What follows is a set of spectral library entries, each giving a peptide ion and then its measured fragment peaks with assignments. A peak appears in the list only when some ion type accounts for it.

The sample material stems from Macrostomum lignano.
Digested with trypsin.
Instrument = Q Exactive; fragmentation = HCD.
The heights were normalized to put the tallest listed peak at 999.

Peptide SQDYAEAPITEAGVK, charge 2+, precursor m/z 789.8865
101.072	154	imm. Q
129.103	295	y1-H2O
130.086	76	y1-NH3
136.076	539	imm. Y
147.113	157	y1
198.088	67	b2-H2O
199.071	127	b2-NH3
201.087	115	int AE
215.139	62	int IT
216.098	802	b2
235.108	76	int YA
244.093	113	int QD
251.103	168	int DY-CO
272.124	79	int AEA
279.097	161	int DY
303.202	102	y3
312.192	63	int PIT
313.115	65	b3-H2O
314.098	262	b3-NH3
331.125	999	b3
350.135	136	int DYA
374.240	262	y4
441.234	78	int PITE
503.284	89	y5
512.271	98	int PITEA
604.331	233	y6
814.468	807	y8
885.505	467	y9
996.539	64	y10-H2O
1014.548	374	y10
1085.585	422	y11
1248.648	132	y12
1363.676	240	y13
Confidence: 99%

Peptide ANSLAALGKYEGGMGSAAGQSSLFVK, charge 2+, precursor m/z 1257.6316
120.081	534	imm. F
129.102	934	y1-H2O
130.086	288	y1-NH3
136.076	222	imm. Y
147.113	597	y1
169.061	199	b2-NH3
173.128	175	int SL-CO
186.088	583	b2
186.124	454	int GK
201.124	235	int SL
246.181	752	y2
254.150	219	int SLA-H2O
255.109	634	b3-H2O
256.165	238	int LAA
257.124	267	int AGQ
272.160	239	int SLA
273.119	999	b3
297.155	169	int NSL-H2O
299.208	264	int LGK
315.166	241	int NSL
343.197	273	int SLAA
344.156	179	int AGQS
358.208	230	a4
368.193	559	b4-H2O
369.175	262	b4-NH3
386.204	415	b4
393.250	945	y3
429.247	223	a5
439.230	412	b5-H2O
440.214	422	b5-NH3
457.241	587	b5
500.282	205	a6
506.334	440	y4
510.267	554	b6-H2O
511.251	637	b6-NH3
528.278	680	b6
593.366	274	y5
624.335	330	b7-NH3
641.362	237	b7
680.399	365	y6
865.479	415	y8
936.515	334	y9
989.542	274	b10
1007.547	199	y10
1118.579	169	b11
1151.612	250	y12
1396.677	209	y15
Confidence: 99%

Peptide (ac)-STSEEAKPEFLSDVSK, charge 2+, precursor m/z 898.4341
102.055	170	a1
120.081	220	imm. F
129.103	959	y1-H2O
130.086	162	y1-NH3
147.113	387	y1
173.128	222	int LS-CO
199.072	162	int SE-H2O
200.140	201	int AK
201.124	175	int LS
213.087	308	b2-H2O
216.134	145	y2-H2O
217.082	158	int SE
227.103	182	int PE
231.098	125	b2
234.145	677	y2
259.093	216	int EE
300.119	451	b3-H2O
318.130	263	b3
333.213	207	y3
346.124	180	int SEE
374.172	133	int PEF
429.162	530	b4-H2O
447.172	447	b4
448.240	128	y4
535.272	212	y5
576.215	460	b5
647.252	118	b6
689.316	252	int PEFLSD
795.423	131	y7
1021.521	999	y9
1149.619	188	y10
1220.659	175	y11
1463.651	132	b13
Confidence: 99%

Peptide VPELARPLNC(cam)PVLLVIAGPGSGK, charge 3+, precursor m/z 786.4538
129.102	296	y1-H2O
133.043	165	imm. C(cam)
169.134	581	a2
197.129	470	b2
204.135	126	y2
226.119	264	int AGP
291.167	175	y3
310.213	183	int PVL
326.171	138	b3
340.187	159	int PEL
445.241	688	y5
484.252	141	y6-H2O
502.263	999	y6
573.300	830	y7
575.806	362	b10++
624.332	562	b11++
666.392	169	b6
673.866	286	b12++
686.384	583	y8
898.537	384	y10
1011.622	269	y11
1122.613	155	a10
1150.608	230	b10
Confidence: 99%